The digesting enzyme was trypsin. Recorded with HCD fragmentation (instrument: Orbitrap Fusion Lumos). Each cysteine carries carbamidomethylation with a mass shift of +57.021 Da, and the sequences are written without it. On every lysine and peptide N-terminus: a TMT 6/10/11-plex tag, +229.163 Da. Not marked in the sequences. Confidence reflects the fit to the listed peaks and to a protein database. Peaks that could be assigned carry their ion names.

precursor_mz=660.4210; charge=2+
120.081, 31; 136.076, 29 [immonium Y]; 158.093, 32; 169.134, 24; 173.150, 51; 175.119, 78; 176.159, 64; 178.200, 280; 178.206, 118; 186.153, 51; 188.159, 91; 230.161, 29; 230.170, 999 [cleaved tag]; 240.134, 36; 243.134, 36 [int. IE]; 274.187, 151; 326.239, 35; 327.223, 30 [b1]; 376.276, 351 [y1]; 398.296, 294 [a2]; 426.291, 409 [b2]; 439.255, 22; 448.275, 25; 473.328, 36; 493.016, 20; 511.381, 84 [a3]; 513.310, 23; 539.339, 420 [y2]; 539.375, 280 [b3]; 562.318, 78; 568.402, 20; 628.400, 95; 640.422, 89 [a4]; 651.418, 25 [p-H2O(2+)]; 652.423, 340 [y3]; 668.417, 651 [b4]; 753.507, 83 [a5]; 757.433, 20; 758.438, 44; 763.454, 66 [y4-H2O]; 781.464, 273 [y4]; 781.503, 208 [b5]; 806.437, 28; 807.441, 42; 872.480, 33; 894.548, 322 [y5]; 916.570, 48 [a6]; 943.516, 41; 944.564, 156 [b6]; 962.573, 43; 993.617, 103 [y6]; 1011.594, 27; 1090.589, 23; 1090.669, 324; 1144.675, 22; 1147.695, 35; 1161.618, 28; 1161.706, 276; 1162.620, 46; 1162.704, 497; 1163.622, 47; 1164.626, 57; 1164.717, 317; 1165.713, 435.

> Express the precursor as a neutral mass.
First m/z − 1.00728, then × 2: 1318.827 Da.

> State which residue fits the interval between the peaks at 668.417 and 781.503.
The spacing comes out at 113.086. That corresponds to leucine or isoleucine (L/I), residue mass 113.084.

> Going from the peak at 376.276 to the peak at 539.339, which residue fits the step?
The distance between the peaks is 163.063, which fits the residue mass of tyrosine (Y), 163.063.

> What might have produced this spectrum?
PVIELYK (0.99)